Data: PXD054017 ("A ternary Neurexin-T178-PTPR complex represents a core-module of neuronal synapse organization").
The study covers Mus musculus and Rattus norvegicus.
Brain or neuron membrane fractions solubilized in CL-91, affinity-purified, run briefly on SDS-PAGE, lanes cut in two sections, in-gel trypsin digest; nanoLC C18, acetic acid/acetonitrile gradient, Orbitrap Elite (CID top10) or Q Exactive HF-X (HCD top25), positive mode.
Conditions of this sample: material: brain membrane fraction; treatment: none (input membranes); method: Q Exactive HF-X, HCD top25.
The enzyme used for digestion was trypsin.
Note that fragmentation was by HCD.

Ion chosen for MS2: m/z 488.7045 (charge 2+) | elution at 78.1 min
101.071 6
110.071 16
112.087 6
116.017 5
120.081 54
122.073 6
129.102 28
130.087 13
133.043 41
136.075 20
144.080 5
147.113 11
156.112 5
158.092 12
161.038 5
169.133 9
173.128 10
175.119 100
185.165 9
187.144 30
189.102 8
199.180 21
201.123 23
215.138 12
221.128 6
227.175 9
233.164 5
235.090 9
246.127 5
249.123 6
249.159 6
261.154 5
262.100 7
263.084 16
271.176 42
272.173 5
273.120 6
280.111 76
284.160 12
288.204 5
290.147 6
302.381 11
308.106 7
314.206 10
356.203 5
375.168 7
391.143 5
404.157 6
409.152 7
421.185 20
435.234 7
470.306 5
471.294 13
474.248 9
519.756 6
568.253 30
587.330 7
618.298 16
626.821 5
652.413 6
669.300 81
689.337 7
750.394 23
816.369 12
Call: C(cam)FTFMDR
ID confidence: 99%
Mods: carbamidomethylation on C1
Elemental formula: C42H61N11O12S2
Matched intensity: 49%
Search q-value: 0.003
Order not fixed by the main ion series: none
Peak labels:
- y1, 175.119
- y2, 290.147
- y3, 421.185
- y4, 568.253
- y5, 669.300
- y6, 816.369
- b2, 308.106
- b3, 409.152
- y1-NH3, 158.092
- y2-NH3, 273.120
- y3-NH3, 404.157
- b3-H2O, 391.143
- a1, 133.043
- a2, 280.111
- int(FT-CO), 221.128
- int(FT), 249.123
- Imm-R-NH3, 112.087
- Imm-F, 120.081